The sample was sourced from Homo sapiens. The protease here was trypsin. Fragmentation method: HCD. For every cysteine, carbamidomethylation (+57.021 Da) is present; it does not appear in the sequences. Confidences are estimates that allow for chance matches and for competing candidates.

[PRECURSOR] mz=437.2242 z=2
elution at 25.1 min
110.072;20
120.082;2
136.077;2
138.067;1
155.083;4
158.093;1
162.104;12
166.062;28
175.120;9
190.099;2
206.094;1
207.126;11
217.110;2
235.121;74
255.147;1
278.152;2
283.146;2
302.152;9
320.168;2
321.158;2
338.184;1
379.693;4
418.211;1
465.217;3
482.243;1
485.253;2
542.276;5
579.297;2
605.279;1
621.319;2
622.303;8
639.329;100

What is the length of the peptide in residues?
The peptide is 7 residues long.

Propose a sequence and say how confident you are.
PHPGFYR, secure

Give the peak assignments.
175.120 -> y1; 338.184 -> y2; 485.253 -> y3; 542.276 -> y4; 639.329 -> y5; 320.168 -> y5++; 235.121 -> b2; 158.093 -> y1-NH3; 321.158 -> y2-NH3; 622.303 -> y5-NH3; 217.110 -> b2-H2O; 207.126 -> a2; 155.083 -> internal PG; 302.152 -> internal PGF; 465.217 -> internal PGFY; 110.072 -> imm H; 120.082 -> imm F; 136.077 -> imm Y

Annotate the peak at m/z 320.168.
m/z 320.168: y5++, the last 5 residues (PGFYR), charge 2+.